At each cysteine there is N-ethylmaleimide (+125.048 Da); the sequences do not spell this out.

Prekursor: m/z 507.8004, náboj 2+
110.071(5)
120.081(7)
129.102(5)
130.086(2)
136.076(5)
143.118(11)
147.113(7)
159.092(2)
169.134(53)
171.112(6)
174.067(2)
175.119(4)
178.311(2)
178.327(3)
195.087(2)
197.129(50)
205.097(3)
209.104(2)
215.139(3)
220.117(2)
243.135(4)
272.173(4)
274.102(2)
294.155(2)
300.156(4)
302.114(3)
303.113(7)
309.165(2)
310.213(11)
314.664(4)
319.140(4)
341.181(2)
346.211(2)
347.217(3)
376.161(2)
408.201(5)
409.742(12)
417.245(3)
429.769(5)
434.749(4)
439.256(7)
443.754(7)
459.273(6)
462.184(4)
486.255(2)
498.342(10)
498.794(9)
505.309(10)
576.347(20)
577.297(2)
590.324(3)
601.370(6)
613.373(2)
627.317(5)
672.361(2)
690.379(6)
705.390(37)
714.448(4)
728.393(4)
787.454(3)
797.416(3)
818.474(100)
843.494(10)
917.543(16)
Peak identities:
818.474 → y_7
169.134 → a_2
197.129 → b_2
705.390 → y_6
576.347 → y_5
917.543 → y_8
409.742 → y_7 2+
310.213 → b_3
505.309 → y_4
498.794 → p-H2O 2+
147.113 → y_1
439.256 → b_4
459.273 → y_8 2+
129.102 → y_1-H2O
434.749 → b_8 2+
243.135 → int(LE)
215.139 → int(LE-CO)
130.086 → y_1-NH3
Peptide: PVLEATTRK 99%
Calculated mass: 1013.5869 Da; Intensity explained: 66%; Measured neutral mass: 1013.586 Da; Cleavage: one end was not made by the enzyme; Residues whose order the peaks leave open: T6-R8

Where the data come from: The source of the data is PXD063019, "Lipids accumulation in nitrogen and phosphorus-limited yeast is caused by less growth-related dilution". Organisms in this study: Yarrowia lipolytica and Rhodotorula toruloides. Digestion protease: trypsin. Acquired with HCD fragmentation.